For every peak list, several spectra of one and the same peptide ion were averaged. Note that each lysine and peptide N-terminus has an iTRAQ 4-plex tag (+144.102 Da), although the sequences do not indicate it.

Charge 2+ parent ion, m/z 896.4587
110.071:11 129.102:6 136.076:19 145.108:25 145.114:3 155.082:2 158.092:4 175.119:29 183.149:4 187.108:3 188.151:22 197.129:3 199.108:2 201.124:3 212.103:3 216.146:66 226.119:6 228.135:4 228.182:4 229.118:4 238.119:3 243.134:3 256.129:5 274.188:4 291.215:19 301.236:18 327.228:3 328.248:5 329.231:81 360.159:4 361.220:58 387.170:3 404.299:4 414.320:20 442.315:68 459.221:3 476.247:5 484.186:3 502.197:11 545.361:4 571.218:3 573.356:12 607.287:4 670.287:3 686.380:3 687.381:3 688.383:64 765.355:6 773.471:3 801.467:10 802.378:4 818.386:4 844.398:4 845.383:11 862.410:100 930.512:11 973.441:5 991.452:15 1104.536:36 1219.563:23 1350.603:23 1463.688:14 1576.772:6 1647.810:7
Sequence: AILMDLEPGTMDSVR
Match confidence: 99%
Next best: none
Modified residues: only the fixed ones; Chemical formula: C73[13C]3H130N19[15N]O25S2; Calculated monoisotopic mass: 1790.9028 Da; Bond coverage: 13 of 14; Protein match: Tubulin beta chain (PF10_0084, Q7KQL5); Taxon: Plasmodium falciparum; Order not fixed by the main ion series: G9-T10
Fragment assignments: 175.119 y1 +R, 274.188 y2 +V, 361.220 y3 +S, 476.247 y4 +D, 607.287 y5 +M, 765.355 y7 +GT, 862.410 y8 +P, 991.452 y9 +E, 1104.536 y10 +L, 1219.563 y11 +D, 1350.603 y12 +M, 1463.688 y13 +L, 1576.772 y14 +I, 216.146 b1 +A, 329.231 b2 +I, 442.315 b3 +L, 573.356 b4 +M, 688.383 b5 +D, 801.467 b6 +L, 930.512 b7 +E, 158.092 y1-NH3, 459.221 y4-NH3, 844.398 y8-H2O, 845.383 y8-NH3, 973.441 y9-H2O, 188.151 a1, 301.236 a2, 414.320 a3, 545.361 a4, 773.471 a6, 155.082 PG internal, 187.108 SV internal, 201.124 DL-CO internal, 229.118 DL internal, 238.119 PGT-H2O internal, 243.134 LE internal, 256.129 PGT internal, 360.159 LMD internal, 387.170 PGTM internal, 502.197 PGTMD internal, 145.108 intact tag

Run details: Sample species: Plasmodium falciparum. Fragmentation = HCD.